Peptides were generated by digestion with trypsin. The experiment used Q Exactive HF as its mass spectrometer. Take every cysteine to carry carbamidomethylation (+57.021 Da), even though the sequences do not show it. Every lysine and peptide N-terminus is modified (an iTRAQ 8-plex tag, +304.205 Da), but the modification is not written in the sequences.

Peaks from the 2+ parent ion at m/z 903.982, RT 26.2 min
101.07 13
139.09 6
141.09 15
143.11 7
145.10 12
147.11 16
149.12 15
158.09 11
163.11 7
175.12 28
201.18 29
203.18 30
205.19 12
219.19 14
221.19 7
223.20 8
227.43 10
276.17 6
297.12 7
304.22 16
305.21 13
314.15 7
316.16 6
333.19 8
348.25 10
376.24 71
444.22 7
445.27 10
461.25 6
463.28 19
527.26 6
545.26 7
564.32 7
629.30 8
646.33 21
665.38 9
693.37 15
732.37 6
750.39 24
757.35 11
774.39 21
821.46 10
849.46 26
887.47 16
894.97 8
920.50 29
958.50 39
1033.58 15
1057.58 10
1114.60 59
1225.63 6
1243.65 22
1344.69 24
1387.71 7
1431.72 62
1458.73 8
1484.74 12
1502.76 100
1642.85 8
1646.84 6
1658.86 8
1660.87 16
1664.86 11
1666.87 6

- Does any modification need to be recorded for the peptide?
  No reportable modification.

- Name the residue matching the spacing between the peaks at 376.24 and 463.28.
  Here the gap is 87.04, a match for serine (S) with its residue mass of 87.03.

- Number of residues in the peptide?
  15 residues long.

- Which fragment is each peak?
  175.12: y1 | 276.17: y2 | 333.19: y3 | 461.25: y4 | 646.33: y6 | 774.39: y7 | 887.47: y8 | 958.50: y9 | 1057.58: y10 | 1114.60: y11 | 1243.65: y12 | 1344.69: y13 | 1431.72: y14 | 376.24: b1 | 463.28: b2 | 564.32: b3 | 693.37: b4 | 750.39: b5 | 849.46: b6 | 920.50: b7 | 1033.58: b8 | 158.09: y1-NH3 | 316.16: y3-NH3 | 444.22: y4-NH3 | 629.30: y6-NH3 | 757.35: y7-NH3 | 1225.63: y12-H2O | 445.27: b2-H2O | 732.37: b5-H2O | 348.25: a1 | 665.38: a4 | 894.97: p-H2O^2 | 314.15: internal-QGQ | 101.07: imm Q

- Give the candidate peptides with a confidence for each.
  1. ASTEGVAIQGQQGTR 99%

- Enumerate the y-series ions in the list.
  y1, y2, y3, y4, y6, y7, y8, y9, y10, y11, y12, y13 and y14.